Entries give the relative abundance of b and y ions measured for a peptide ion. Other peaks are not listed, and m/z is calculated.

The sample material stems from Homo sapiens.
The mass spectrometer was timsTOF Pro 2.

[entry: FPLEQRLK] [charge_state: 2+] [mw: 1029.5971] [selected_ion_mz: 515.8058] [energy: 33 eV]
| ProductMz | RelativeIntensity | label |
| ---: | ---: | ---: |
| 673.399 | 100 | y5 |
| 786.483 | 95 | y6 |
| 358.213 | 63 | b3 |
| 544.357 | 53 | y4 |
| 245.128 | 50 | b2 |
| 771.415 | 49 | b6 |

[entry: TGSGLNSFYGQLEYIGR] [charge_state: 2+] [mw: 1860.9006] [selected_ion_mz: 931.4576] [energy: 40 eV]
| ProductMz | RelativeIntensity | label |
| ---: | ---: | ---: |
| 1687.796 | 100 | b16 |
| 637.330 | 89 | y5 |
| 927.421 | 88 | b9 |
| 935.495 | 88 | y8 |
| 1446.701 | 85 | y12 |
| 764.357 | 83 | b8 |
| 530.257 | 75 | b6 |
| 508.288 | 73 | y4 |
| 1225.585 | 72 | b12 |
| 1332.658 | 69 | y11 |
| 1098.558 | 65 | y9 |
| 878.473 | 56 | y7 |
| 1354.627 | 45 | b13 |
| 750.414 | 37 | y6 |

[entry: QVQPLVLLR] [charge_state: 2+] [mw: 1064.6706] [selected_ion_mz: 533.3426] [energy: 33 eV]
| ProductMz | RelativeIntensity | label |
| ---: | ---: | ---: |
| 500.355 | 100 | y4 |
| 778.482 | 97 | b7 |
| 710.492 | 90 | y6 |
| 401.287 | 67 | y3 |
| 613.440 | 58 | y5 |
| 838.551 | 30 | y7 |

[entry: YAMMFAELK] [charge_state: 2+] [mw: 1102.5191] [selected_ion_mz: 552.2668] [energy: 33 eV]
| ProductMz | RelativeIntensity | label |
| ---: | ---: | ---: |
| 389.239 | 100 | y3 |
| 260.197 | 81 | y2 |
| 940.463 | 81 | y8 |
| 460.277 | 70 | y4 |
| 869.426 | 53 | y7 |
| 738.385 | 51 | y6 |
| 235.108 | 49 | b2 |
| 607.345 | 42 | y5 |